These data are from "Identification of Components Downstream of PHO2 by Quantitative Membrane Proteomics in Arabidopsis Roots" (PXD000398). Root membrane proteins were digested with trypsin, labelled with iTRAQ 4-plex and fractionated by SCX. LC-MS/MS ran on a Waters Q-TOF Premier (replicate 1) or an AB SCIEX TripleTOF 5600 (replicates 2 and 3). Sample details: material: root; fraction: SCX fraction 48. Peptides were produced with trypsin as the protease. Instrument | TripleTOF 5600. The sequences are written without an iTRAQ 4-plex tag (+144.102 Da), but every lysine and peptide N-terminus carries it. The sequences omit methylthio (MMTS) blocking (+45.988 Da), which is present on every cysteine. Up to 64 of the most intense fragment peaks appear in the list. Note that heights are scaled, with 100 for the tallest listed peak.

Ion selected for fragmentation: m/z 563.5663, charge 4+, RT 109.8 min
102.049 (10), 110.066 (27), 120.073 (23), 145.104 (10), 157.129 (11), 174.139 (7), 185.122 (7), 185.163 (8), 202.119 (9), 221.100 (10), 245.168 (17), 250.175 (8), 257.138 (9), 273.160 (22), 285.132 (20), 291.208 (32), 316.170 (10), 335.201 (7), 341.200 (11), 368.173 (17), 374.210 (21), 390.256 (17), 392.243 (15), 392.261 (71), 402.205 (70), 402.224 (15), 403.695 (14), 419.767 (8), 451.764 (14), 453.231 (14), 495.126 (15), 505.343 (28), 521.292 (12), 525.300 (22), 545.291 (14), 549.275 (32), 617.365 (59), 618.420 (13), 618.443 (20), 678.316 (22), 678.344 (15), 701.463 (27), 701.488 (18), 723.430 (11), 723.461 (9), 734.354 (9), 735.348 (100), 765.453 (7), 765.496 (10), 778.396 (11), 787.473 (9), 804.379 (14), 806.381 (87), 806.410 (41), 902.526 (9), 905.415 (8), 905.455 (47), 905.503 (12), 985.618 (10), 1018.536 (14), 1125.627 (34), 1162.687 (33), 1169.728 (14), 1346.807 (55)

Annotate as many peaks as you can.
[(174.14, "a1"), (374.21, "a3"), (392.26, "y2"), (402.21, "b3"), (419.77, "y6-CH4SO^2"), (451.76, "y6^2"), (505.34, "y3"), (525.30, "y7^2"), (549.28, "b4"), (617.37, "y9^2"), (618.42, "y4"), (678.32, "b5"), (701.46, "y5-CH4SO"), (723.43, "y11^2"), (735.35, "b6"), (765.45, "y5"), (787.47, "y13^2"), (806.38, "b7"), (902.53, "y6"), (905.46, "b8"), (1018.54, "b9"), (1162.69, "y8"), (1346.81, "y10")]

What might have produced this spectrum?
GAEFEGAVIALFHM[Oxidation]LITK (confidence 0.99)

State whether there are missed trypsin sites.
None.

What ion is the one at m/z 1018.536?
It is b9 at m/z 1018.536: the first 9 residues (GAEFEGAVI), charge 1+.

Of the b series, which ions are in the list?
b3, b4, b5, b6, b7, b8 and b9.